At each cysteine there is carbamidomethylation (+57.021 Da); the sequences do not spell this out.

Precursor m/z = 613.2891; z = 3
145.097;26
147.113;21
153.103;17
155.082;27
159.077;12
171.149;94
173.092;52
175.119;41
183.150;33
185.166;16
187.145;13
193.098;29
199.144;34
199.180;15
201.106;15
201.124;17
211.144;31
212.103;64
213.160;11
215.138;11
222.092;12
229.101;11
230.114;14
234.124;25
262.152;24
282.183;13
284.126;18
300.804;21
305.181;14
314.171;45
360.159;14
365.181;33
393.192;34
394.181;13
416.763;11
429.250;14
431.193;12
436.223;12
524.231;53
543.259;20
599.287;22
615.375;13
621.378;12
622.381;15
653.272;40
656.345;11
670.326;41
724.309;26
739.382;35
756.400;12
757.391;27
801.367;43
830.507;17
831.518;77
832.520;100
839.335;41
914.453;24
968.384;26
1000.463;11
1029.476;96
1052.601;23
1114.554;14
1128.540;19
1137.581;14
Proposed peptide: IPTACITIEDAEMMSR
Posterior probability: 0.99
Next best: none in contention
PTMs: only the fixed ones
Formula: C75H128N20O27S3
Calculated mass: 1836.8420 Da
Precursor mass error: +1.9 ppm
Intensity explained: 26%
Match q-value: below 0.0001
Observed mass: 1836.845 Da
Stretches of unproven order: I1-P2, T3-C5
Identified fragments: 175.119 = y1, 183.150 = a2, 211.144 = b2, 262.152 = y2, 393.192 = y3, 524.231 = y4, 543.259 = b5, 653.272 = y5, 656.345 = b6, 724.309 = y6, 739.382 = b7-18, 757.391 = b7, 839.335 = y7, 968.384 = y8, 1114.554 = b10

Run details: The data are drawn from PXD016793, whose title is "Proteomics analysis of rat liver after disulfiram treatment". Sample from Rattus norvegicus. The study asks how long-term dietary disulfiram changes the liver proteome in relation to its anti-obesity effects. Male Sprague-Dawley rats were fed standard diet alone or supplemented with a low or high dose of disulfiram for 12 weeks (8 per group). Livers were analysed by label-free proteomics. The sample: strain: Sprague-Dawley; material: liver; treatment: disulfiram; dose: 100 mg/kg body weight; medium: standard diet; time: 12 weeks. The proteins were cleaved with trypsin. Instrument: Q Exactive, HCD.